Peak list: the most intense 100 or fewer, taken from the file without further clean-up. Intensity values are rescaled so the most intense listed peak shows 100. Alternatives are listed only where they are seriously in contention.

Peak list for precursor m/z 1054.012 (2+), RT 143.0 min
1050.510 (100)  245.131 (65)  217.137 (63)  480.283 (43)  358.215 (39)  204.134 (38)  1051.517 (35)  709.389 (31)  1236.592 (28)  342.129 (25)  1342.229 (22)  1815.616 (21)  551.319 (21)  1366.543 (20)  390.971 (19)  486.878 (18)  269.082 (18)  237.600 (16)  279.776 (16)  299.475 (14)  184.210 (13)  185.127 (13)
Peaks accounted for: 185.127 internal-LA, 204.134 y2, 217.137 a2, 245.131 b2, 342.129 internal-PED, 358.215 b3, 480.283 y4, 551.319 y5, 709.389 y7, 1050.510 y10, 1051.517 y10 iso1, 1236.592 y11
Assignment: MLLAEANQWPEDSAAYLGK
Certainty: 0.90
Close rivals: none found
Mods: none | Calculated monoisotopic mass: 2106.0092 Da | Intensity explained: 74% | Backbone bonds with an ion: 8 of 18 | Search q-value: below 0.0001 | Protein match: Maltokinase (treS, Q8KAR7) | Residues: 250-268 | Protein's organism: Chlorobaculum tepidum | Order not shown by the fragments: M1-L2, A4-Q8, P10-D12, S13-A14, Y16-L17, G18-K19

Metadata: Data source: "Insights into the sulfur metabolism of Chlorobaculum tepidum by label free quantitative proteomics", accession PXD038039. Biological source: Chlorobaculum tepidum TLS. Conditions of this sample: material: whole cell lysate; time: 40 hours post incubation. The proteins underwent trypsin digestion. The method of fragmentation was HCD.